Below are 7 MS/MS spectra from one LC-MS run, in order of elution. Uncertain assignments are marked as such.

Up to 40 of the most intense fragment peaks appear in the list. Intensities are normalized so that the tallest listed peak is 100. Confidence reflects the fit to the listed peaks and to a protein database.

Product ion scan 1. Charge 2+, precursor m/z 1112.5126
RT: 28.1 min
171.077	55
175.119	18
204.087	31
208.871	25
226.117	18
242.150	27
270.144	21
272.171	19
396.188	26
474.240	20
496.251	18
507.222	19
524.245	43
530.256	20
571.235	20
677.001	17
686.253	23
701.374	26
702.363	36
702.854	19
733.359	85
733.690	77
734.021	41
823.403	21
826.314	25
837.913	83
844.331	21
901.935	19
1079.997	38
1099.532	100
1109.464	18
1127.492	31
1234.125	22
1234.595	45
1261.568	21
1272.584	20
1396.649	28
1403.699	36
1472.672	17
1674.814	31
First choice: KMEDM(+15.99)VEASIDDVDVQEPR picked at isotope +2 (confidence 0.20); else YSDM(+15.99)TMDESPNVRKPGPQR (confidence 0.20); else KM(+15.99)EDMVEASIDDVDVQEPR picked at isotope +2 (confidence 0.10)
Assignments for the first candidate: y1+ at 175.119; y2+ at 272.171; y11+ at 1272.584; y13+ at 1472.672

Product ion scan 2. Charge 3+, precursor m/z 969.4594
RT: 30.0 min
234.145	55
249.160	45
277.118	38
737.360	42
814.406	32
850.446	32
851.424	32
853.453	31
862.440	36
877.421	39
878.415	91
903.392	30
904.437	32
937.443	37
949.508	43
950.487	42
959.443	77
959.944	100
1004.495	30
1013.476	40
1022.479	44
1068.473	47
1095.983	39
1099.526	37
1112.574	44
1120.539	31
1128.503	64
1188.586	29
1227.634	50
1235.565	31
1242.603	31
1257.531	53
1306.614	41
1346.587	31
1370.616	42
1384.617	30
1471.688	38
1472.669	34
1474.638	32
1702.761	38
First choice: LYKDDQVLDDTKTLEDC(+57.02)GFTTQTAK picked at isotope +1 (confidence 0.90)
Order taken from the database: L1-V7, L8-T11, G18-K25
Assignments: y8+ at 853.453; y9+ at 1013.476; y10+ at 1128.503; y11+ at 1257.531; y12+ at 1370.616; y13+ at 1471.688; y18++ at 1022.479; b7+ at 862.440; b11+ at 1306.614; a2+ at 249.160

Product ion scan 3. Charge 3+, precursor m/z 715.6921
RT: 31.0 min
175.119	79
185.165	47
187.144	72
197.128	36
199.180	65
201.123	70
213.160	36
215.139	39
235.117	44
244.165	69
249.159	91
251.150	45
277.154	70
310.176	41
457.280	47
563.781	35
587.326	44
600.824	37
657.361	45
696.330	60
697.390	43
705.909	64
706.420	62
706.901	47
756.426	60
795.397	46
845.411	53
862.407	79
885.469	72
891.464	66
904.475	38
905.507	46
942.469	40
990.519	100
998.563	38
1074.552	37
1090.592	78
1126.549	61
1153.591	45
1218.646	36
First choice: LSKQPSDQDM(+15.99)LEVYALYK picked at isotope +1 (confidence 0.85)
Order taken from the database: L1-S2, K3-Q4, P5-M10, Y14-L16, Y17-K18
Assignments: y2+ at 310.176; y5+ at 657.361; y6+ at 756.426; y7+ at 885.469; y8+ at 998.563; b2+ at 201.123; b4+ at 457.280

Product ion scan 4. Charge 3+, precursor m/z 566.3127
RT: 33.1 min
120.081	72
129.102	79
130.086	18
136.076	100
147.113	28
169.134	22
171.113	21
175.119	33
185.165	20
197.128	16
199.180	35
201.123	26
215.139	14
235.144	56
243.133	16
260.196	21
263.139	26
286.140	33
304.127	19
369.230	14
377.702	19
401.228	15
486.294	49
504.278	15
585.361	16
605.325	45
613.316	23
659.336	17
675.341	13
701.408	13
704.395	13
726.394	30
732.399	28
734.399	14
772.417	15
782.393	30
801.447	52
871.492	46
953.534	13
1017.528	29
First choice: GNFLHNVLPVTGSGVGK picked at isotope +1 (confidence 0.90)
Order taken from the database: G1-V7, G12-G16
Assignments: y1+ at 147.113; y6+ at 504.278; y7+ at 605.325; y8+ at 704.395; y9+ at 801.447; y9++ at 401.228; b7+ at 782.393; y1-H2O+ at 129.102; y1-NH3+ at 130.086; Imm-F at 120.081

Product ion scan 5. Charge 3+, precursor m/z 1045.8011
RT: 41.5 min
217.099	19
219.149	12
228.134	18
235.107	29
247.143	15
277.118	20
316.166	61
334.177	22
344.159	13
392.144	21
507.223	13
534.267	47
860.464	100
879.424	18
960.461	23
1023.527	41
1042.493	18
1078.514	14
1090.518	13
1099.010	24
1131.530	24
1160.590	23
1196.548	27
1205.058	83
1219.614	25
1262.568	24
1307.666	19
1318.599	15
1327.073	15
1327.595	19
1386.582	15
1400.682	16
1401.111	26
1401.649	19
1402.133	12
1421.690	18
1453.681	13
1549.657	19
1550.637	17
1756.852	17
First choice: FSVFEDPDNYYSTFNFHYPTKPFDR picked at isotope +2 (confidence 0.99)
Order taken from the database: F1-S2, P7-D8, N9-Y10, S12-F14, P19-K21, P22-R25
Assignments: y4+ at 534.267; y7+ at 860.464; y8+ at 1023.527; y9+ at 1160.590; y10+ at 1307.666; y11+ at 1421.690; y14+ at 1756.852; y15++ at 960.461; y17++ at 1099.010; y19++ at 1205.058; y20++ at 1262.568; y21++ at 1327.073; b2+ at 235.107; b3+ at 334.177; y19-NH3++ at 1196.548; b2-H2O+ at 217.099; b3-H2O+ at 316.166; int(VF-CO) at 219.149; int(VF) at 247.143; int(FE) at 277.118; int(FED) at 392.144

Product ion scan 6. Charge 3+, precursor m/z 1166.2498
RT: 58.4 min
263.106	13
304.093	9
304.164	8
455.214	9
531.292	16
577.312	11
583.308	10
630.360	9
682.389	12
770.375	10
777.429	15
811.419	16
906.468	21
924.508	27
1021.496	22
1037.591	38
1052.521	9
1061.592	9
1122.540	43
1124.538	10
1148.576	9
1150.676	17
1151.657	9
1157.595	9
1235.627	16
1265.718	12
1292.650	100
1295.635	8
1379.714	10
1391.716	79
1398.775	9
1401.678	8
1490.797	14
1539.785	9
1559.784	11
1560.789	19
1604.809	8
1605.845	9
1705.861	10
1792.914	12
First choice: KPDEIVELILDNC(+57.02)YSTNVVGLTDEFVNLER picked at isotope +2 (confidence 0.98)
Order taken from the database: K1-I5, N12-C13, N27-L28, E29-R30
Assignments: y2+ at 304.164; y4+ at 531.292; y5+ at 630.360; y6+ at 777.429; y7+ at 906.468; y8+ at 1021.496; y9+ at 1122.540; y10+ at 1235.627; y11+ at 1292.650; y12+ at 1391.716; y13+ at 1490.797; y14+ at 1604.809; y15+ at 1705.861; y16+ at 1792.914; b5+ at 583.308; b6+ at 682.389; b7+ at 811.419; b8+ at 924.508; b9+ at 1037.591; b10+ at 1150.676; b11+ at 1265.718; b13+ at 1539.785; b18++ at 1052.521; int(PDEI) at 455.214

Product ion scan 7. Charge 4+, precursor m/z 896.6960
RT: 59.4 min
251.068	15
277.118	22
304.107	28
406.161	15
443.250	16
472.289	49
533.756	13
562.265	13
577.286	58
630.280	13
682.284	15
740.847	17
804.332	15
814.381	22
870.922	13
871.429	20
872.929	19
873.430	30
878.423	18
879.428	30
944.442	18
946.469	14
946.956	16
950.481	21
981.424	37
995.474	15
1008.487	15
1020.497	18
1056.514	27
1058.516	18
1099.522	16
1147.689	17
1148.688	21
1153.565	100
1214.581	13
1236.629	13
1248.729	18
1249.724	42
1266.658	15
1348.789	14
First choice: AHC(+57.02)REDLLAGIDEFLM(+15.99)QVTVLPPGEWDPSIR picked at isotope +3 (confidence 0.90)
Order taken from the database: A1-L8, D12-E13, Q17-V20, P23-D27, P28-R31
Assignments: y4+ at 472.289; y9+ at 1056.514; y10+ at 1153.565; y10++ at 577.286; y11+ at 1266.658; b8+ at 995.474; b9++ at 533.756; b10++ at 562.265; b11+ at 1236.629; b13++ at 740.847; b14++ at 814.381; b15++ at 870.922; b16++ at 944.442; b19-H2O++ at 1099.522; int(EF) at 277.118; int(PPGEWD) at 682.284; b15++ 13C at 871.429

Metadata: The sample under study is from Pocillopora acuta. Experimental condition: material: whole larvae (pool of 10); time: stage 4 settler. The protease here was trypsin. Instrument and fragmentation method: Q Exactive HF, HCD.